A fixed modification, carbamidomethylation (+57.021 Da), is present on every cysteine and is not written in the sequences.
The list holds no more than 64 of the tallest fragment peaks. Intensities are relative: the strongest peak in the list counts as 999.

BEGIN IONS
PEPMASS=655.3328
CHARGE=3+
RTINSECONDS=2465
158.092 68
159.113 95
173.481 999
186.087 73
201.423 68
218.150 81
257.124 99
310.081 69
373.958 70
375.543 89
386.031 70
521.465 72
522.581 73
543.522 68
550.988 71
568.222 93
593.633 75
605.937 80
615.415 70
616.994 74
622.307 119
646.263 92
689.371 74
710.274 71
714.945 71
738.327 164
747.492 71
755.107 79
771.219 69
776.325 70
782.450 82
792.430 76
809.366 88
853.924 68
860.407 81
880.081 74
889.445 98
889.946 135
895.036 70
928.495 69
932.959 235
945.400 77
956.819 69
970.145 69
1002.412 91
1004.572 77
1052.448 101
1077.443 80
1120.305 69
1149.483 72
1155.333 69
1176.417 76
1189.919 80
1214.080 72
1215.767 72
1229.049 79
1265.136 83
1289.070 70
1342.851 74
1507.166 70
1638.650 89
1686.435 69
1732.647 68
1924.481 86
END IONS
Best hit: VSAESNHLSQEQLHSVAK (90%)
Elemental formula: C82H134N26O30
Mass error: +0.3 ppm
Explained intensity: 15%
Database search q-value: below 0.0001
Source protein: non-specific serine/threonine protein kinase (CHLRE_06g302800v5, A8INH4)
Position in protein: 61-78
Observed mass: 1962.977 Da
Order not fixed by the main ion series: E4-E11, Q12-S15, A17-K18
Matched peaks: [(159.113, "y3++"), (218.150, "y2"), (622.307, "y17+++"), (782.450, "y7"), (853.924, "y15++"), (889.445, "y16++"), (889.946, "y16++ isotope"), (932.959, "y17++")]

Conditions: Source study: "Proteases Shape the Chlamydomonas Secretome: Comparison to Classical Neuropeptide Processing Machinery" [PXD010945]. The sample material stems from Chlamydomonas reinhardtii. Protease: trypsin. Tandem mass spectra were obtained on Orbitrap Fusion by means of HCD fragmentation.